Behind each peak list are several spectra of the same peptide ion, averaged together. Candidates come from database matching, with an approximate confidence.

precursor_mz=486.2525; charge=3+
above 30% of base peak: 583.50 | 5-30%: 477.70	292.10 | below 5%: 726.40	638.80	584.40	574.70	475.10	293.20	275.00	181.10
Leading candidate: YQPDAGVSHLLEK, probability 90%
Modified residues: none
Calculated monoisotopic mass: 1455.7358 Da
Bond coverage: 3 of 12
Protein match: Cytochrome b-c1 complex subunit 2, mitochondrial (qcr2, P78761)
Protein positions: 55-67
Annotation: b2-NH3 (275.00), b2 (292.10), y9 2+ (477.70), y11 2+ (583.50), y6 (726.40)

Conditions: Sample origin: Schizosaccharomyces pombe. Fragmentation: CID. Fragments were measured at unit resolution, so match them within 0.5 m/z.